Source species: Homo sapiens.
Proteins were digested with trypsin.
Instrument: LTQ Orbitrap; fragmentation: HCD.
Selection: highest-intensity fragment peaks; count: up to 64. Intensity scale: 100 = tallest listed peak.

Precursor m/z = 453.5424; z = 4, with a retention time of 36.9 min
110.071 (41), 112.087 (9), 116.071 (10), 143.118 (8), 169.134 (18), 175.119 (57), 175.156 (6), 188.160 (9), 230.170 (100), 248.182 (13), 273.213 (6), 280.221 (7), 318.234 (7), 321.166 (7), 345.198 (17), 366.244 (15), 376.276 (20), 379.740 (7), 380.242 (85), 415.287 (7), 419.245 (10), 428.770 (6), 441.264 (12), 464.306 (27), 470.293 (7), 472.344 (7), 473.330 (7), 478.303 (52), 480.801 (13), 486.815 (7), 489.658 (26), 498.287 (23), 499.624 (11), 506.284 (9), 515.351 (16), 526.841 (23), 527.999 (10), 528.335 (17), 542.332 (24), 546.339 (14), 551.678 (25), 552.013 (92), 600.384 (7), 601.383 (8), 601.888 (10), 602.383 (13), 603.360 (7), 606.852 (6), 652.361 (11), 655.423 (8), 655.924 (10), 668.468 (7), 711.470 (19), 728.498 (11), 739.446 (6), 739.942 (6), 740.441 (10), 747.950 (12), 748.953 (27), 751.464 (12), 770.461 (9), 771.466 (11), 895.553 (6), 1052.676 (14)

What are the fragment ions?
- y1, 175.119
- y4, 728.498
- y7, 1052.676
- y7++, 526.841
- y9+++, 489.658
- b1, 345.198
- b3++, 380.242
- b4++, 428.770
- b5++, 478.303
- b6++, 542.332
- y2-NH3, 515.351
- y4-NH3, 711.470
- imm R-NH3, 112.087
- intact tag, 230.170

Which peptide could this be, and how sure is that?
[TMT6plex]-DGK[TMT6plex]PVQPVK[TMT6plex]R (99%)

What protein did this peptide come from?
Zinc finger matrin-type protein 2 (ZMAT2, Q96NC0), residues 37 to 46.

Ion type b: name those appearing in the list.
b1, b3, b4, b5 and b6.

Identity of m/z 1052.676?
The peak at m/z 1052.676 is y7: the last 7 residues (PVQPVKR), charge 1+.